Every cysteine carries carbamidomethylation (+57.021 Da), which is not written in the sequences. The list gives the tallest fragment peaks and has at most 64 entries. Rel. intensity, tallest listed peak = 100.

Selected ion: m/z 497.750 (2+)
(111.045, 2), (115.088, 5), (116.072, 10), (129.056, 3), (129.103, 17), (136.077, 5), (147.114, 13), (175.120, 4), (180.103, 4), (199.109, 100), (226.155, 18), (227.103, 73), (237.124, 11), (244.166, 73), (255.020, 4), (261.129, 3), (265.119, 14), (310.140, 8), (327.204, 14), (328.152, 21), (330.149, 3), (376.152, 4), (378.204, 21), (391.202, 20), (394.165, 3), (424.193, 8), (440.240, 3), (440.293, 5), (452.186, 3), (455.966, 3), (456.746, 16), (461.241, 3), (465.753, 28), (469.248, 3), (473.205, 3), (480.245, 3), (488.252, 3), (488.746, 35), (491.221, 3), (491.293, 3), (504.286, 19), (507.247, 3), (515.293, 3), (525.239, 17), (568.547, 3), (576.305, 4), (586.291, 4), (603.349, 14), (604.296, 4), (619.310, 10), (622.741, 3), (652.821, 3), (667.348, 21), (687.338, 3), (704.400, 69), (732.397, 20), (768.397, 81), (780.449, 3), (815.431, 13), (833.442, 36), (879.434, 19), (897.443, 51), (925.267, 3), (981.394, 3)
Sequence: PETYLM(ox)PK - very strong
Chemical formula: C45H71N9O14S
Matched intensity: 86%
Cleavages seen: 7 of 7
Precursor neutral mass: 993.485 Da
Residues the ladder does not order: none
What each peak is:
129.103 y1-18
136.077 imm. Y
147.114 y1
199.109 a2
226.155 y2-18
227.103 b2
237.124 internal-TY-28
244.166 y2
261.129 internal-LM(ox)
265.119 internal-TY
310.140 b3-18
327.204 y3-64
328.152 b3
376.152 internal-ETY-18
378.204 internal-TYL
391.202 y3
394.165 internal-ETY
424.193 internal-YLM(ox)
465.753 prec-64^2
473.205 b4-18
488.746 prec-18^2
491.221 b4
504.286 y4
507.247 internal-ETYL
525.239 internal-TYLM(ox)
576.305 a5
586.291 b5-18
603.349 y5-64
604.296 b5
667.348 y5
687.338 b6-64
704.400 y6-64
768.397 y6
833.442 y7-64
879.434 y7-18
897.443 y7

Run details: Sample: Homo sapiens. The proteins were cleaved with trypsin. Method used for fragmentation: HCD.